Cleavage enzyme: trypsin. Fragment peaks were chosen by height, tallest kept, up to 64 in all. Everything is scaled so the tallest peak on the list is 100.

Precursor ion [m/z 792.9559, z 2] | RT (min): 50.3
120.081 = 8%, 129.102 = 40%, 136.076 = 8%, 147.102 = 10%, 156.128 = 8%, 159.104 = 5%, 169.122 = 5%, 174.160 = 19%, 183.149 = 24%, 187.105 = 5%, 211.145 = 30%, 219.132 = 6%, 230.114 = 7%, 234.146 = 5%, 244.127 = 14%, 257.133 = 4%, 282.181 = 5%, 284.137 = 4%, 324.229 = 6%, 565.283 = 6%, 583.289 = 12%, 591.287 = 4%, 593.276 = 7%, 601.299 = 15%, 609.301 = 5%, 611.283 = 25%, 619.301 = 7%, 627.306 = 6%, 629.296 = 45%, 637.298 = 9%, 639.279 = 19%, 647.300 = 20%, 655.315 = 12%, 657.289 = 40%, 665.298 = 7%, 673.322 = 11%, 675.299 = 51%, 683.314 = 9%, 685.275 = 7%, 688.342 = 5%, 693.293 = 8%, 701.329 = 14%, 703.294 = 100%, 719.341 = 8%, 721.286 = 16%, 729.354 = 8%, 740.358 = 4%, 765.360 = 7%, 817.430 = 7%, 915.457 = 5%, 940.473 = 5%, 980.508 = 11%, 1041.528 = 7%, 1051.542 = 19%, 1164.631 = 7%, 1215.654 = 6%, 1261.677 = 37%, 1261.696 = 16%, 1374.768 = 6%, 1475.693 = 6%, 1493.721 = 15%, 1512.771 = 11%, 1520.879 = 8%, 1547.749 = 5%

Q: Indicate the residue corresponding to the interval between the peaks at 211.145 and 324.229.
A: The gap is 113.084, which matches leucine or isoleucine (L/I), residue mass 113.084.

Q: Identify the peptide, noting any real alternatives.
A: {"LPLPIAYNEQVLSK": "confident, 99%"}

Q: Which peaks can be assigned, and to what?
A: 129.102 y(1)-H2O, 136.076 imm Y, 183.149 a(2), 211.145 b(2), 234.146 y(2), 324.229 b(3), 980.508 y(8), 1051.542 y(9), 1164.631 y(10), 1261.677 y(11), 1374.768 y(12)

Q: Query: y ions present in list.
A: y2, y8, y9, y10, y11 and y12.

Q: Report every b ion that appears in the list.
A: b2 and b3.

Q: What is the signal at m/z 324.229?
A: For m/z 324.229, the assignment is b(3): the first 3 residues (LPL), charge 1+.

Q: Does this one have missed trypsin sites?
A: Zero.